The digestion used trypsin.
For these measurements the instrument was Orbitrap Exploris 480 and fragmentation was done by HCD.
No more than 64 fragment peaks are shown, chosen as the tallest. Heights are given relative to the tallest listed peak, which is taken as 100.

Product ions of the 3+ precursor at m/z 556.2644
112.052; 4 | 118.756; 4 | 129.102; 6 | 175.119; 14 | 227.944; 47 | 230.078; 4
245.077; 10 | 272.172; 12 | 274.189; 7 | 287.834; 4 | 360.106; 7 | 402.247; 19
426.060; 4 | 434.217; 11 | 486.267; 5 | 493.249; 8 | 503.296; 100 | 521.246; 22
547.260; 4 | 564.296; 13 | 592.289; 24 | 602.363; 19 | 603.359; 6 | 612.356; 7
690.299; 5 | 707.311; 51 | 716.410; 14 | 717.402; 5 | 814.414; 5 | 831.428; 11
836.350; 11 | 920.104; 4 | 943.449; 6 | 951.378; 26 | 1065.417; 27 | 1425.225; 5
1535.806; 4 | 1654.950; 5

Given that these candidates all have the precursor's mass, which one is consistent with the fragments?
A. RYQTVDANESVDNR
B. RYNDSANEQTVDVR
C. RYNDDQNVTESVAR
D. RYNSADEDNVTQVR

Answer: D (RYNSADEDNVTQVR). b and y ions that find a matching peak: 1 for A, 5 for B, 2 for C and 14 for D.

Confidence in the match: firm
Fragment assignments:
- 175.119: y1
- 230.078: int. DN
- 245.077: int. DE
- 274.189: y2
- 360.106: int. DED
- 402.247: y3
- 434.217: b3
- 486.267: y4-NH3
- 493.249: a4
- 503.296: y4
- 521.246: b4
- 592.289: b5
- 602.363: y5
- 707.311: b6
- 716.410: y6
- 814.414: y7-NH3
- 831.428: y7
- 836.350: b7
- 943.449: y8-NH3
- 951.378: b8
- 1065.417: b9